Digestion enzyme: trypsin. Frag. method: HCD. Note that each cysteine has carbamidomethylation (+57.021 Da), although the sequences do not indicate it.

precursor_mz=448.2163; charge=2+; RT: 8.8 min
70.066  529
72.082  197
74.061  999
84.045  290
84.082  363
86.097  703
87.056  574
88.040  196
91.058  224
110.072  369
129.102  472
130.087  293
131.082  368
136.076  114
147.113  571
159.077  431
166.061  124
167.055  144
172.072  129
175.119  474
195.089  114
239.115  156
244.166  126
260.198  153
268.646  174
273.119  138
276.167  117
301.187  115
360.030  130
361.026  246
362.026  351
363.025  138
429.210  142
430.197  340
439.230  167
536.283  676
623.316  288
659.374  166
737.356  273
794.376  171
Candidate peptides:
- TGNSPYTR, probability 99%
Theoretical neutral mass: 894.4195 Da
Precursor mass error: -1.7 ppm
Explained intensity: 48%
What each peak is: 70.07 (Imm-P) | 74.06 (a1) | 87.06 (Imm-N) | 131.08 (a2) | 136.08 (Imm-Y) | 159.08 (b2) | 172.07 (int. GN) | 175.12 (y1) | 268.65 (y4++) | 273.12 (b3) | 276.17 (y2) | 439.23 (y3) | 536.28 (y4) | 623.32 (y5) | 737.36 (y6) | 794.38 (y7)